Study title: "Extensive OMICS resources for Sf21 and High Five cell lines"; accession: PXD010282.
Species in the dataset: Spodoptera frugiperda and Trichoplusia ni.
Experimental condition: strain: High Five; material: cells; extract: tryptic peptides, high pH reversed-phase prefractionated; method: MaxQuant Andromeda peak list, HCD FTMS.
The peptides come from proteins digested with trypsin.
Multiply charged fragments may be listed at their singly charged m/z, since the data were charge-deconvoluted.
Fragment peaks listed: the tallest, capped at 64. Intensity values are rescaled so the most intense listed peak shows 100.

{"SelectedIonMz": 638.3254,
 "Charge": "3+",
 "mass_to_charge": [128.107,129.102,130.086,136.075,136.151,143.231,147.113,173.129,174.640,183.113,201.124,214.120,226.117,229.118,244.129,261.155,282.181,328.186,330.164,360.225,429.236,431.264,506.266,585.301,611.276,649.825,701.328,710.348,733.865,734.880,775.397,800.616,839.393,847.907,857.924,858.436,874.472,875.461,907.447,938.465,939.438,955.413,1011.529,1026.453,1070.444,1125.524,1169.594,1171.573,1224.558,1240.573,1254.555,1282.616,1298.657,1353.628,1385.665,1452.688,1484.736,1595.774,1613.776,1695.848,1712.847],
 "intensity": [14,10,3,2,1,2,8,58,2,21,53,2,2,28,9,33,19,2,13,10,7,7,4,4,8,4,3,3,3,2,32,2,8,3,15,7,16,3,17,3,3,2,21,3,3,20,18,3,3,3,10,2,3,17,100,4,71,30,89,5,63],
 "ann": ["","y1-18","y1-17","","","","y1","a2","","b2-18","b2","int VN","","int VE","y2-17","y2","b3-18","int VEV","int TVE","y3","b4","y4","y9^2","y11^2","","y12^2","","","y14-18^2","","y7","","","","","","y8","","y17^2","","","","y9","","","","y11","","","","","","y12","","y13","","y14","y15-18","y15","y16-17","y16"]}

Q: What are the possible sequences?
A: VTVEVSEGTHVSEQAVNK
Estimated confidence: 0.99

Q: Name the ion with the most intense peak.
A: Peak m/z 1385.665 -> y13: the last 13 residues (SEGTHVSEQAVNK), charge 1+.

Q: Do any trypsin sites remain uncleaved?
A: None were missed.